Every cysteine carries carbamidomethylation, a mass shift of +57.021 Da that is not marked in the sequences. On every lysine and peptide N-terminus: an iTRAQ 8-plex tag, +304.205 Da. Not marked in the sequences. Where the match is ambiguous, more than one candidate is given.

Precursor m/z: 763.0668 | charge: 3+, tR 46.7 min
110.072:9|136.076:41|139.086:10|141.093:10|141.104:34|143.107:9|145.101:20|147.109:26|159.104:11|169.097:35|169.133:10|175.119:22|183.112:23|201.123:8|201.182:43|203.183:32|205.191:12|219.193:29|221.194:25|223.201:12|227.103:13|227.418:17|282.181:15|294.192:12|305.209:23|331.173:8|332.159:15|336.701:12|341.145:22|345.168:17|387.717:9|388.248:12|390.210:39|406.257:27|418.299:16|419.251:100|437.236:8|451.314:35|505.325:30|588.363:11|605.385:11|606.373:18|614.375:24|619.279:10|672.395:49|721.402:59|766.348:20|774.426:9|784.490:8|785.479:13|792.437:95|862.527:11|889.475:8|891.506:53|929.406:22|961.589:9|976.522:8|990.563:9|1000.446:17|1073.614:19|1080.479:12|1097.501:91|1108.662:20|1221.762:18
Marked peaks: 175.119 y1; 390.210 y3; 619.279 y5; 766.348 y6; 929.406 y7; 1000.446 y8; 1097.501 y9; 406.257 b1; 505.325 b2; 606.373 b3; 721.402 b4; 792.437 b5; 891.506 b6; 990.563 b7; 1080.479 y9-NH3; 588.363 b3-H2O; 774.426 b5-H2O; 1073.614 b8-H2O; 169.097 internal PA; 183.112 internal VT-H2O; 201.123 internal VT; 332.159 internal PAY; 136.076 immonium Y; 305.209 intact tag
Rank 1: TVTN[Deamidated]AVVTVPAYFNDSQR
Est. probability: 0.99
Alternative assignments: none close
Elemental formula: C94[13C]7H159N26[15N]O33
Calculated mass: 2286.1799 Da
Mass error: -0.6 ppm
Backbone bonds with an ion: 14 of 17
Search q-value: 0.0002
Neutral mass: 2286.179 Da

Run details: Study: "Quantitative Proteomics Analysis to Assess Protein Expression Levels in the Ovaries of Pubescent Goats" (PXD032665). Taxon: Capra hircus. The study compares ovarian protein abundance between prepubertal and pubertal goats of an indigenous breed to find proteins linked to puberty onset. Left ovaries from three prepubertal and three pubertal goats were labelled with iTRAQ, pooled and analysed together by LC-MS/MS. Recorded for this sample: strain: Anhui white goat; material: ovary; itraq mix: prepubertal and pubertal ovaries. Digestion was done with trypsin. The peptides were measured on Q Exactive HF.